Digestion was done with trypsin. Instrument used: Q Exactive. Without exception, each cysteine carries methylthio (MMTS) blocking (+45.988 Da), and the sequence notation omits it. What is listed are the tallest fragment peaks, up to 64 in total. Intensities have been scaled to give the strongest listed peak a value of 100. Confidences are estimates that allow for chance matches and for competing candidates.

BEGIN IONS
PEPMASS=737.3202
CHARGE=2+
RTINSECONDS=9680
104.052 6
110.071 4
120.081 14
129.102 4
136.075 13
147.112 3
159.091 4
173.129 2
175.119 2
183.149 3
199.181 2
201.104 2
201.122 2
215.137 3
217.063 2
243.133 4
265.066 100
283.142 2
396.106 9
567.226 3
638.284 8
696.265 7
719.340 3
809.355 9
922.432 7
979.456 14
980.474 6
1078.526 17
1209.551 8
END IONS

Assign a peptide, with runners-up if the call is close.
GEGHWEILGVMPC
Chance of being right: 99%

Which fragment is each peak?
265.066 y2
1078.526 b10
979.456 b9
396.106 y3
809.355 b7
1209.551 b11
922.432 b8
696.265 b6
104.052 imm(M)
243.133 internal EI
159.091 imm(W)
110.071 imm(H)
567.226 b5
215.137 internal EI-CO

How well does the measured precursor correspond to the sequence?
m/z (calc) = 737.3198; error = +0.5 ppm.

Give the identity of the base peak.
You are looking at y2 at m/z 265.066, which corresponds to the last 2 residues (PC), charge 1+.